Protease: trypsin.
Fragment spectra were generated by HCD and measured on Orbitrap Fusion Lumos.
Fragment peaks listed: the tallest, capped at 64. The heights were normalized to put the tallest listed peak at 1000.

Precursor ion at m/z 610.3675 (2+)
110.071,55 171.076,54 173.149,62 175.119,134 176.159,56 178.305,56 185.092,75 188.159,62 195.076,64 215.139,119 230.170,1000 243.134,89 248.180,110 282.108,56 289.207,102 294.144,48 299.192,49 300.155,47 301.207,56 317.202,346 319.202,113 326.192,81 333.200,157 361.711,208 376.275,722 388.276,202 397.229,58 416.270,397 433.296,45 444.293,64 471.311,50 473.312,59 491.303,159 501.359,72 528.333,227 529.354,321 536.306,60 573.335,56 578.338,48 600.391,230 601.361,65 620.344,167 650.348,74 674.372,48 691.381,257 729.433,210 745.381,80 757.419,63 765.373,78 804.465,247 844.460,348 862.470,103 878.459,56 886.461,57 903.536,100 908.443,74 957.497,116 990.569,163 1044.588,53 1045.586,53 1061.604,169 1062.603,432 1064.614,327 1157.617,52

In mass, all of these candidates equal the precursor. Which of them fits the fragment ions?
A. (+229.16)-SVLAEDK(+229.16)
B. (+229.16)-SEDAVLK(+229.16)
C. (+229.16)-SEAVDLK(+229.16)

Choose A, (+229.16)-SVLAEDK(+229.16). Matched ions (b and y): 12 for A, 4 for B and 4 for C.

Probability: 99%
Labelled peaks: 376.275 [y1], 491.303 [y2], 620.344 [y3], 691.381 [y4], 804.465 [y5], 903.536 [y6], 317.202 [b1], 416.270 [b2], 529.354 [b3], 600.391 [b4], 729.433 [b5], 844.460 [b6], 289.207 [a1], 388.276 [a2], 501.359 [a3], 601.361 [prec-H2O^2], 230.170 [cleaved tag]